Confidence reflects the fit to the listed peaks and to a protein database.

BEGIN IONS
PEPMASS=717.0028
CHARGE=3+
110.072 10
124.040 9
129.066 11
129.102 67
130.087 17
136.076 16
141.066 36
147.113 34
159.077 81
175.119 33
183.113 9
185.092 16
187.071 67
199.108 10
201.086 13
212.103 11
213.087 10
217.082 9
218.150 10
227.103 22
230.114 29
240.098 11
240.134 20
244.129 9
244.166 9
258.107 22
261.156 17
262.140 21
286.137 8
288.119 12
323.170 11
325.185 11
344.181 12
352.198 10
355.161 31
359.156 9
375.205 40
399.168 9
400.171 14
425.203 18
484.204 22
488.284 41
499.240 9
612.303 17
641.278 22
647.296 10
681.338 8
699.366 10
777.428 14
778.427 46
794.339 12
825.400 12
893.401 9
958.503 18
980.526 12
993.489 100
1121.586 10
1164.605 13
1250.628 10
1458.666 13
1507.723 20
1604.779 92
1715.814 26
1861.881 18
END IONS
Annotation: y1 = 147.11 | y2 = 262.14 | y3 = 425.20 | y5 = 641.28 | y7 = 825.40 | y9 = 993.49 | y10 = 1121.59 | y11 = 1250.63 | y13 = 1507.72 | y14 = 1604.78 | y17 = 1861.88 | b2 = 187.07 | b3 = 288.12 | y1-H2O = 129.10 | y1-NH3 = 130.09 | y2-H2O = 244.13 | y12-NH3++ = 681.34 | y15-H2O = 1715.81 | a2 = 159.08 | internal GA = 129.07 | internal EP-CO = 199.11 | internal AE = 201.09 | internal TGA-H2O = 212.10 | internal SE = 217.08 | internal EP = 227.10 | internal TGA = 230.11 | internal EQ-H2O = 240.10 | internal PAA = 240.13 | internal EQ = 258.11 | internal PEQ = 355.16 | internal ETGA = 359.16 | internal EPEQ = 484.20 | internal PEQEK = 612.30 | Imm-Y = 136.08
Ranked matches:
1. GETGAEPEQEKPAALSEYDK | 0.99
Mods: none
Molecular formula: C91H141N23O37
Monoisotopic mass: 2147.9859 Da
Precursor error: +0.3 ppm
Bond coverage: 12 of 19
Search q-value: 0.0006
Species: Spodoptera frugiperda

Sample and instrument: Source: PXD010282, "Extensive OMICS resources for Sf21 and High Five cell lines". Species listed for the study: Spodoptera frugiperda and Trichoplusia ni. The sample: strain: Sf21; material: cells; extract: tryptic peptides, high pH reversed-phase prefractionated; method: MaxQuant Andromeda peak list, HCD FTMS. The protease here was trypsin. The software merged each recognised isotope cluster into one peak at charge 1.